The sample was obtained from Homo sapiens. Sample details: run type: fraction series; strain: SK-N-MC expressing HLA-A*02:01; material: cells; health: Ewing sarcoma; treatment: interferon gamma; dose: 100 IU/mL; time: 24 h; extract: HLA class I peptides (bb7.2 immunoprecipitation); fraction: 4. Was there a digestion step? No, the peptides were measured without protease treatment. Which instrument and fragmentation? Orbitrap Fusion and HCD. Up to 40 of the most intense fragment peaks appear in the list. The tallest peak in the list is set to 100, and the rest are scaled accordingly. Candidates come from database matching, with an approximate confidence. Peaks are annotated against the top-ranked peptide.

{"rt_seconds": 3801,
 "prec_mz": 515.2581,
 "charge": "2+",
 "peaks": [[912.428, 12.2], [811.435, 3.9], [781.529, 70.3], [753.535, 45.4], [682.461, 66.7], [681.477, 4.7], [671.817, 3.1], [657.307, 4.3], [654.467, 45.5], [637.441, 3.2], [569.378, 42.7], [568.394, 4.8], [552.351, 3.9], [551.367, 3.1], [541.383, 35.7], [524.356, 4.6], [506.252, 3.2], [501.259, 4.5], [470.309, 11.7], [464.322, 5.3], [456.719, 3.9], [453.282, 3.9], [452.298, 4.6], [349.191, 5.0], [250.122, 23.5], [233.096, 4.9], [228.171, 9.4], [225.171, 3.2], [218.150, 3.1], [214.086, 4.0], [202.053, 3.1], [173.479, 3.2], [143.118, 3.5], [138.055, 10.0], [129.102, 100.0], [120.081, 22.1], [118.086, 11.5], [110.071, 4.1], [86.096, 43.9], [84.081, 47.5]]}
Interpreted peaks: 118.086 is y1 +V, 657.307 is b5, 912.428 is b8 +PSA, 456.719 is b8^2+, 506.252 is p-H2O^2+, 84.081 is imm K-NH3, 120.081 is imm F
Candidates:
1. KSFM(ox)FPSAV (0.90)
Mods: oxidation on M4 | Calculated monoisotopic mass: 1028.5001 Da | Precursor mass error: +1.5 ppm | Backbone bonds with an ion: 2 of 8 | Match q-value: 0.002 | Protein: Zinc finger BED domain-containing protein 6 (ZBED6, P86452) | Position in protein: 856-864 | Taxon: Homo sapiens